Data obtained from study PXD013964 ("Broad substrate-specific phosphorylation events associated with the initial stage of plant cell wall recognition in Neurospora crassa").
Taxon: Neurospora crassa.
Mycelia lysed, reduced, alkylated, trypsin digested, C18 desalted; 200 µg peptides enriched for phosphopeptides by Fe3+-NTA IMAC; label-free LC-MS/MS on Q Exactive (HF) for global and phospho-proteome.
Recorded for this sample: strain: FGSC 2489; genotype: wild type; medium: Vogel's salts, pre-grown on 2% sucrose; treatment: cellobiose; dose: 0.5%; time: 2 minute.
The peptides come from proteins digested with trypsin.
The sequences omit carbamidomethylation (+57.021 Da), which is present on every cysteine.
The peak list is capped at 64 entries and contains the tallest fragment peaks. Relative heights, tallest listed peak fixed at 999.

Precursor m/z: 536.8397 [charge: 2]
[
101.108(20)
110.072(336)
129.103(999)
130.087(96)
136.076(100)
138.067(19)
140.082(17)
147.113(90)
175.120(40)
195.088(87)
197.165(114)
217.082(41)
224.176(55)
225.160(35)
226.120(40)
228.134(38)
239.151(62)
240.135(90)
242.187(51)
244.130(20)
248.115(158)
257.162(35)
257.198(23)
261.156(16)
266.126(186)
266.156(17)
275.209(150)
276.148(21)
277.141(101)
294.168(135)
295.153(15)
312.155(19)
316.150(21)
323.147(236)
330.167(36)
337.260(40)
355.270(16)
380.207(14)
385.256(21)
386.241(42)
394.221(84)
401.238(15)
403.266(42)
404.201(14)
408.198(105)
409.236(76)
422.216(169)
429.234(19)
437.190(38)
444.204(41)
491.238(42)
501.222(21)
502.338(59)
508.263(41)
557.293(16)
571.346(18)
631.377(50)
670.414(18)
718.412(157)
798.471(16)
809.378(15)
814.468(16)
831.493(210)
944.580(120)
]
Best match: KLLSEVQKK, probability 99%
Chemical formula: C48H89N13O14
Share of listed intensity explained: 48%
Cleavages seen: 8 of 8
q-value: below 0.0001
Protein: Curved DNA-binding protein (NCU00422, U9W548)
Taxon: Neurospora crassa
Order not fixed by the main ion series: none
Fragment annotation: {"147.113": "y1 +K", "275.209": "y2 +K", "403.266": "y3 +Q", "502.338": "y4 +V", "631.377": "y5 +E", "718.412": "y6 +S", "831.493": "y7 +L", "944.580": "y8 +L", "242.187": "b2 +KL", "355.270": "b3 +L", "571.346": "b5 +SE", "670.414": "b6 +V", "798.471": "b7 +Q", "129.103": "y1-H2O", "130.087": "y1-NH3", "257.198": "y2-H2O", "385.256": "y3-H2O", "386.241": "y3-NH3", "814.468": "y7-NH3", "224.176": "b2-H2O", "225.160": "b2-NH3", "337.260": "b3-H2O", "101.108": "a1", "312.155": "internal LSE-H2O", "316.150": "internal SEV", "330.167": "internal LSE", "429.234": "internal LSEV"}